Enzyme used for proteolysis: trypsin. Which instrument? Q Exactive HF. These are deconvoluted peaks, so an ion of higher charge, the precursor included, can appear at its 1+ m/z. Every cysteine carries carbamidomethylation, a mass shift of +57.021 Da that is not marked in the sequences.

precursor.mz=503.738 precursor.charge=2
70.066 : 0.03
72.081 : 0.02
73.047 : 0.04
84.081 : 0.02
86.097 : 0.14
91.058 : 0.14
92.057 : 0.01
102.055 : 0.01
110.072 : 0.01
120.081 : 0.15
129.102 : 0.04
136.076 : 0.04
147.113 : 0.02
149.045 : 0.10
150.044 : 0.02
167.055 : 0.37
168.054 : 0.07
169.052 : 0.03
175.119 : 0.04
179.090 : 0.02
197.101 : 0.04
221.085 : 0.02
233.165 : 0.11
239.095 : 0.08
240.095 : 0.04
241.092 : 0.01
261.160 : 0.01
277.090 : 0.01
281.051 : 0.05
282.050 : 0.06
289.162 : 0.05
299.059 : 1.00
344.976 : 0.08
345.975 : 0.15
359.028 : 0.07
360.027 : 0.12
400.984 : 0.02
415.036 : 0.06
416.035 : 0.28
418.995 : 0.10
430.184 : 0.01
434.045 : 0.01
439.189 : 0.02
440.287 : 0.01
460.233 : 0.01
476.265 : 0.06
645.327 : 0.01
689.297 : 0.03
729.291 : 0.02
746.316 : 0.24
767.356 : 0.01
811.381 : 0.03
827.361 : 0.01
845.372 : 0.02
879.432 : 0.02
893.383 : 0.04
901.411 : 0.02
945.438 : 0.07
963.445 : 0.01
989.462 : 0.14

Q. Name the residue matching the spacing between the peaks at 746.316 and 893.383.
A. Peak-to-peak difference 147.067; matches phenylalanine (F), residue mass 147.068.

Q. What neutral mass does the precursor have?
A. The m/z less the proton mass (1.00728), all multiplied by 2, is 1005.461 Da.

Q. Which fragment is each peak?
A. 86.097: imm. L/I, 120.081: imm. F, 175.119: y1, 233.165: a2, 261.160: b2, 289.162: y2, 689.297: y6, 729.291: y7-NH3, 746.316: y7, 893.383: y8

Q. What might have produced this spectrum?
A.
  LFGGNNDNR - 99%

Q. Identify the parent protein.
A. SpaA-like prealbumin fold domain-containing protein (NVIE_030270, A0A060HLB2), residues 236 to 244.

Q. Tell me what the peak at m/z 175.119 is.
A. The signal at m/z 175.119 corresponds to y1, namely the last residue (R), charge 1+.

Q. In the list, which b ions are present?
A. b2.